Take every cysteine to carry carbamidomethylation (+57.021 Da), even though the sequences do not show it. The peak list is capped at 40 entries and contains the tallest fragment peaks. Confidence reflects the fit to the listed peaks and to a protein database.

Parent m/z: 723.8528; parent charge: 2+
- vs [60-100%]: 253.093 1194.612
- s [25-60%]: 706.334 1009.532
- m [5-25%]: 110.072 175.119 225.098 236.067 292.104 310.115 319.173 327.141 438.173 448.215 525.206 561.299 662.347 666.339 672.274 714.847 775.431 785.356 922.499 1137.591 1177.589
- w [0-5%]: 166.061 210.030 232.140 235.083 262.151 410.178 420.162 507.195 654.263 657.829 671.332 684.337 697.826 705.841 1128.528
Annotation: 110.072 (Imm-H) | 175.119 (y_1) | 225.098 (a_2) | 232.140 (y_2) | 235.083 (b_2-H2O) | 253.093 (b_2) | 292.104 (b_3-H2O) | 310.115 (b_3) | 319.173 (y_3) | 410.178 (a_4) | 420.162 (b_4-H2O) | 438.173 (b_4) | 448.215 (y_4) | 507.195 (b_5-H2O) | 525.206 (b_5) | 561.299 (y_5) | 654.263 (b_6-H2O) | 657.829 (y_12-NH3 2+) | 662.347 (y_6) | 666.339 (y_12 2+) | 672.274 (b_6) | 714.847 (parent-H2O 2+) | 775.431 (y_7) | 785.356 (b_7) | 922.499 (y_8) | 1009.532 (y_9) | 1128.528 (b_10) | 1137.591 (y_10) | 1177.589 (y_11-NH3) | 1194.612 (y_11)
Rank 1: DHGQSFLTLESGR, probability 99%
Theoretical neutral mass: 1445.6899 Da
Precursor mass error: +0.8 ppm
Share of listed intensity explained: 86%
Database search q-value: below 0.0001
Source protein: ABC-type transporter, periplasmic component: PAAT family (H16_A0472, Q0KEE9)
Position in protein: 183-195
Protein's organism: Cupriavidus necator
Neutral mass: 1445.691 Da
Residues the ladder does not order: none

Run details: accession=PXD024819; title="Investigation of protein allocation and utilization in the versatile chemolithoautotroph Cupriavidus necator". Derived from Cupriavidus necator H16. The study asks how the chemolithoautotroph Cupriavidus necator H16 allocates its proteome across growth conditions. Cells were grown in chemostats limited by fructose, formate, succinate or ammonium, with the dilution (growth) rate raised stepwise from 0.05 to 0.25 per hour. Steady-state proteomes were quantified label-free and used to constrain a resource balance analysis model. Sample details: strain: H16 (DSM 428); genome: GCA_000009285.2; material: whole cells; setting: chemostat steady state; medium: minimal medium, ammonium limitation (fructose carbon source); dilution rate: 0.25 per hour. The digest was prepared with trypsin. Recorded with HCD fragmentation (instrument: Q Exactive HF).